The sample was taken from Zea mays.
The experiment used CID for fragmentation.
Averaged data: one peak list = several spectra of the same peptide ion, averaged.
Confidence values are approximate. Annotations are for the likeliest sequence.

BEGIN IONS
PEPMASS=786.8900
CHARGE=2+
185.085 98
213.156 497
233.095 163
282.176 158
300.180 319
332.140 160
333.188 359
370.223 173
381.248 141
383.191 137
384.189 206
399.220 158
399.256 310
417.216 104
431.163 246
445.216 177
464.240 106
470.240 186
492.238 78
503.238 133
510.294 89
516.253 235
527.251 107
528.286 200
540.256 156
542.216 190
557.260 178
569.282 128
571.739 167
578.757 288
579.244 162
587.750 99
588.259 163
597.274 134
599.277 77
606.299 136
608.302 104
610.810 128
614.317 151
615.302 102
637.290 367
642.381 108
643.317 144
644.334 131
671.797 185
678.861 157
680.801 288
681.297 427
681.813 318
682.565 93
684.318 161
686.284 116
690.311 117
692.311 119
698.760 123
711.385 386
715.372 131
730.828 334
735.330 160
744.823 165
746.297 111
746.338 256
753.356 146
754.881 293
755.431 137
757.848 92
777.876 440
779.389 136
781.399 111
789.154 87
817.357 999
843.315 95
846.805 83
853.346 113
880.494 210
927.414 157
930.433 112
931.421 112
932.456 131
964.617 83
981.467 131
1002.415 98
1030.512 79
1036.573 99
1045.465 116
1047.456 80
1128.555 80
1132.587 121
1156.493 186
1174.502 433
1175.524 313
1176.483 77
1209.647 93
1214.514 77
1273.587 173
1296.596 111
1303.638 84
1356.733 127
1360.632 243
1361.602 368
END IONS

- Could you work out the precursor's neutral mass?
  Result 1571.765 Da; calc: (m/z − 1.00728) × 2.

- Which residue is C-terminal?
  Lysine [K].

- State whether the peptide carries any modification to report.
  Yes. To be listed: oxidation on M9.

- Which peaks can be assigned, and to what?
  333.188: y2 | 470.240: y3 | 599.277: y4 | 746.338: y5 | 817.357: y6 | 930.433: y7 | 1045.465: y8 | 1174.502: y9 | 587.750: y9++ | 1273.587: y10 | 637.290: y10++ | 1360.632: y11 | 680.801: y11++ | 213.156: b2 | 300.180: b3 | 399.256: b4 | 528.286: b5 | 643.317: b6 | 753.356: y6-CH4SO | 981.467: y8-CH4SO | 1156.493: y9-H2O | 578.757: y9-H2O++ | 579.244: y9-NH3++ | 1296.596: y11-CH4SO | 671.797: y11-H2O++ | 282.176: b3-H2O | 381.248: b4-H2O | 510.294: b5-H2O | 754.881: p-CH4SO++ | 777.876: p-H2O++ | 681.297: y11++ 13C | 931.421: y7 13C | 1175.524: y9 13C

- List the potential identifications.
  #1 LVSVEDIAM(ox)EHWK (confidence 99%)

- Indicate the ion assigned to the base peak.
  Ion y6 is the peak at m/z 817.357: the last 6 residues (AMEHWK), charge 1+.

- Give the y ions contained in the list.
  y2, y3, y4, y5, y6, y7, y8, y9, y10 and y11.